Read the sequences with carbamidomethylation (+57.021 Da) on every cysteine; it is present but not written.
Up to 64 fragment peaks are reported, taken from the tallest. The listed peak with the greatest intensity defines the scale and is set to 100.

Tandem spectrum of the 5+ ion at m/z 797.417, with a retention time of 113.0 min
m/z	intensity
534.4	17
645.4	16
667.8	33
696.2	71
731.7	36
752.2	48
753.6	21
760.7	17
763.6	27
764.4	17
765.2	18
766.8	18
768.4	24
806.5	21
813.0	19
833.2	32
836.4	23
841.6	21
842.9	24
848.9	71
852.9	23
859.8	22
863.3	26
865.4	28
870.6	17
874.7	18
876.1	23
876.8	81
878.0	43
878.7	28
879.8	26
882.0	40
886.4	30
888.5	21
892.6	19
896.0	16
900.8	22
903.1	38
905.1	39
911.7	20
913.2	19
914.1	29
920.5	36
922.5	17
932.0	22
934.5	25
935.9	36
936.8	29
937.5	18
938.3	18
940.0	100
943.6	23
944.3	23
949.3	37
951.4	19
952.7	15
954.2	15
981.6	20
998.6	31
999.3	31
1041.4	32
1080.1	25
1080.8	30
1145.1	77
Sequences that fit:
  DKPRSELSEIELARLEEYEFSAGPLSVLQQAVKNH (0.90)
Modifications: none; Molecular formula: C175H280N48O58; Calculated mass: 3982.0436 Da; Explained intensity: 8%; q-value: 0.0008; Protein's organism: Schizosaccharomyces pombe; Measured neutral mass: 3982.049 Da; Order not shown by the fragments: D1-E17, F20-H35
Assigned peaks:
mz,ion
913.2,y17 2+
998.6,b17 2+
1080.1,b18 2+
1145.1,b19 2+

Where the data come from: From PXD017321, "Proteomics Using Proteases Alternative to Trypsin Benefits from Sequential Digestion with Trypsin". Material from Schizosaccharomyces pombe OY26 was analysed. Experimental condition: strain: oy26; material: whole cell lysate; extract: in-gel digest with AspN. The peptides come from proteins digested with Asp-N. These are CID spectra acquired on LTQ Orbitrap Elite. Low-resolution MS/MS; allow 0.5 m/z on fragment masses.